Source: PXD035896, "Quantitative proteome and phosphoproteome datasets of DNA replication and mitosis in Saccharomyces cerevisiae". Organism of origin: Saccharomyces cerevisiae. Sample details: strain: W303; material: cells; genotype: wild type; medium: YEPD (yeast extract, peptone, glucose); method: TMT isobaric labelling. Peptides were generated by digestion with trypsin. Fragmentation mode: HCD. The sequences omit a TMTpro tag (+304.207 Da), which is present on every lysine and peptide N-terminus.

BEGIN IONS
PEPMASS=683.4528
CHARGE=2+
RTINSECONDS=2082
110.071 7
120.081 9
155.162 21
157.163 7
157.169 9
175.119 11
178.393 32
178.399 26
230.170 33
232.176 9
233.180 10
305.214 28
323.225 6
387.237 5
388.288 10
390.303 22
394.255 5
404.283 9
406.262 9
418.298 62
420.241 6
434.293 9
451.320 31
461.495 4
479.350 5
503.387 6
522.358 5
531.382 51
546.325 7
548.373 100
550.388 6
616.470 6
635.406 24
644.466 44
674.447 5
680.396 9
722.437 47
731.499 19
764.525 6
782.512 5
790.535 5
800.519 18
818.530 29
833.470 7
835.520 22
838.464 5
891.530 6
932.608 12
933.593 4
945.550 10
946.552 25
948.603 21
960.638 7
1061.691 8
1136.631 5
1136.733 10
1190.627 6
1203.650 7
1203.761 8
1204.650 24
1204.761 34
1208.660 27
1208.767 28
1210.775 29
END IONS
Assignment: LLLSSPK - confident, 99%
Mods: only the fixed ones | From protein: Importin subunit alpha (SRP1, Q02821) | Protein's organism: Saccharomyces cerevisiae | Precursor neutral mass: 1364.891 Da | Order taken from the database: none
Fragment annotation:
intact tag: 305.214
a1: 390.303
b1: 418.298
y1-NH3: 434.293
y1: 451.320
a2: 503.387
b2: 531.382
y2: 548.373
a3: 616.470
y3: 635.406
b3: 644.466
prec-H2O²⁺: 674.447
y4: 722.437
b4: 731.499
a5: 790.535
b5-H2O: 800.519
b5: 818.530
y5: 835.520
y6: 948.603